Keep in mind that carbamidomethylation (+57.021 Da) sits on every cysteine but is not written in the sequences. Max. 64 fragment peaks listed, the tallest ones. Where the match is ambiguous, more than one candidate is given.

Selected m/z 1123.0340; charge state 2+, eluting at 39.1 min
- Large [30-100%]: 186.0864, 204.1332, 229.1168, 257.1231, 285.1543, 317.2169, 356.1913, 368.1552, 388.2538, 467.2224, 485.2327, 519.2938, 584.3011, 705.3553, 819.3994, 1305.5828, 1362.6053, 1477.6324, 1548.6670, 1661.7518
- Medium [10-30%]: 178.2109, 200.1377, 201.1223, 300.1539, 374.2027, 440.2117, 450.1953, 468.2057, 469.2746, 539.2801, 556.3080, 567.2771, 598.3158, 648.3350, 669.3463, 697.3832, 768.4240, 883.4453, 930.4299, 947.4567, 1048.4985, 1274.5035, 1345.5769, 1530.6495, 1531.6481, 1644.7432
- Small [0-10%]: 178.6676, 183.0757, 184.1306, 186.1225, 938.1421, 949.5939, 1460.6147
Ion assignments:
204.1332: y2
317.2169: y3
388.2538: y4
519.2938: y5
648.3350: y6
705.3553: y7
819.3994: y8
947.4567: y9
1048.4985: y10
1305.5828: y12
1362.6053: y13
1477.6324: y14
1548.6670: y15
1661.7518: y16
229.1168: b2
300.1539: b3
485.2327: b5
584.3011: b6
697.3832: b7
768.4240: b8
883.4453: b9
186.1225: y2-H2O
930.4299: y9-NH3
1345.5769: y13-NH3
1460.6147: y14-NH3
1530.6495: y15-H2O
1531.6481: y15-NH3
467.2224: b5-H2O
468.2057: b5-NH3
567.2771: b6-NH3
201.1223: a2
556.3080: a6
186.0864: int GQ
257.1231: int AGQ
285.1543: int GQV
356.1913: int AGQV
ID: VEAGQVIADGPCTQNGEMALGK
P(correct): 99%
Modified residues: only the fixed ones
Molecular formula: C92H153N27O34S2
Calculated mass: 2244.0515 Da
Matched intensity: 82%
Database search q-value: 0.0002
Species: Mycolicibacterium smegmatis
Order taken from the database: V1-E2, G4-Q5, P11-C12, G21-K22

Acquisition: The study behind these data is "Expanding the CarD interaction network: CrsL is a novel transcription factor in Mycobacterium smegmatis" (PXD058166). The analysed material came from Mycolicibacterium smegmatis. The sample: material: cells; genotype: CarD-FLAG; treatment: anhydrotetracycline induction; dose: 1 ng/mL anhydrotetracycline; time: exponential phase (6 h); medium: Middlebrook 7H9 with 0.2% glycerol and 0.05% Tween 80; extract: anti-FLAG immunoprecipitation eluate. Enzyme: trypsin. Fragment spectra were generated by HCD and measured on Orbitrap Fusion Lumos.